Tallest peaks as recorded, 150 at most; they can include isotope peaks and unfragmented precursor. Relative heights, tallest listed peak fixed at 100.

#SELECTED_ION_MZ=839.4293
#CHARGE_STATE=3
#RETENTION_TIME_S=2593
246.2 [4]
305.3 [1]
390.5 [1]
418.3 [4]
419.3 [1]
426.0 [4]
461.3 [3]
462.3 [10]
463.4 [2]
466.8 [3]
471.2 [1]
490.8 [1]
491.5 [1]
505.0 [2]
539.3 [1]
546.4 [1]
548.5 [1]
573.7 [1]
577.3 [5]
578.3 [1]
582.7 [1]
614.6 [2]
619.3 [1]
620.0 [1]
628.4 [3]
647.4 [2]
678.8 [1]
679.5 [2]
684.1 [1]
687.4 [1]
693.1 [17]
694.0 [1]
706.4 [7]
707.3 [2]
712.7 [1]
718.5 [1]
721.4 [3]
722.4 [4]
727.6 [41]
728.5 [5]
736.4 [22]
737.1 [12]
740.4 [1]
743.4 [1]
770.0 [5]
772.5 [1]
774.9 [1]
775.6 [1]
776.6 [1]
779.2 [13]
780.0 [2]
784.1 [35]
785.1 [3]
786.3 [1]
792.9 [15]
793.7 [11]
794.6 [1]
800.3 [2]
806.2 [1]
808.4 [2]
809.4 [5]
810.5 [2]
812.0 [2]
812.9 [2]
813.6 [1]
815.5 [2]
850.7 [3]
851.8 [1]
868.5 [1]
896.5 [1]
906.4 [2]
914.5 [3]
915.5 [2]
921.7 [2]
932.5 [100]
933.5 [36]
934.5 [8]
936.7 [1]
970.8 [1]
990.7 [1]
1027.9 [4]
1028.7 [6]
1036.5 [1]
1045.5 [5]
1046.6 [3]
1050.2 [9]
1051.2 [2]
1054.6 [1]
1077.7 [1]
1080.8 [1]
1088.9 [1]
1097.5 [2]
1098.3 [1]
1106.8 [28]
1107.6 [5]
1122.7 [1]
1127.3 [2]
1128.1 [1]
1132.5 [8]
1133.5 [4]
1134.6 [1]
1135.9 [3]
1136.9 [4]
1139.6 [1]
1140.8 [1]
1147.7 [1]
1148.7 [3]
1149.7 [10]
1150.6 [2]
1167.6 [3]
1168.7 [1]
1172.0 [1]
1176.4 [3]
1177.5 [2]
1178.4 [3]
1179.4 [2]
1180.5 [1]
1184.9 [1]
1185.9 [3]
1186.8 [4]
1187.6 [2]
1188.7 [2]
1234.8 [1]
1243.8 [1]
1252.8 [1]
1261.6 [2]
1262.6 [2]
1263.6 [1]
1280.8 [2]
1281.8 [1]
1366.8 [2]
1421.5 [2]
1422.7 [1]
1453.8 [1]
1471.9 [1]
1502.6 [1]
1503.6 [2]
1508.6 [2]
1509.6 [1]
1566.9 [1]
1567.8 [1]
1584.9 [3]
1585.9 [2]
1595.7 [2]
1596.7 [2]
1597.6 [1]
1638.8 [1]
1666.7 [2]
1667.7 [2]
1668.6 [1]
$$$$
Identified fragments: y2+ +AR = 246.2; y4+ +SE = 462.3; y5+ +D = 577.3; y6+ +E = 706.4; y8+ +PE = 932.5; y8++ = 466.8; y9+ +I = 1045.5; y10+ +S = 1132.5; y13+ +SC[+57.0215]E = 1508.6; y14+ +S = 1595.7; y15+ +A = 1666.7; y16++ +K[+304.2054] = 1050.2; b1+ +[+304.2054]-L = 418.3; b2+ +K[+304.2054] = 850.7; b2++ = 426.0; b3++ +A = 461.3; b6++ +SSC[+57.0215] = 628.4; b7++ +E = 693.1; b8++ +S = 736.4; b9+ +I = 1584.9; b9++ = 792.9; y8-H2O+ = 914.5; b8-H2O++ = 727.6; b9-H2O++ = 784.1; b1+ isotope = 419.3; y4+ isotope = 463.4; y5+ isotope = 578.3; y6+ isotope = 707.3; b2+ isotope = 851.8; y8+ isotope = 933.5; y9+ isotope = 1046.6; y10+ isotope = 1133.5; y13+ isotope = 1509.6; b9+ isotope = 1585.9; y14+ isotope = 1596.7; y15+ isotope = 1667.7
Best hit: [+304.2054]-LK[+304.2054]ASSC[+57.0215]ESIPEEDSEAR
Est. probability: 0.99
Other possibilities: none
Matched intensity: 58% | Protein: A-kinase anchor protein SPHKAP (Sphkap, P0C6C0) | Measured neutral mass: 2515.266 Da

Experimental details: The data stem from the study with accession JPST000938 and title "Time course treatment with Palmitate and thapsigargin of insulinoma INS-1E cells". Sample: Rattus rattus. Protein digestion was performed with trypsin. Recorded with CID fragmentation (instrument: LTQ Orbitrap Velos). MS2 resolution: low (0.5 m/z tolerance).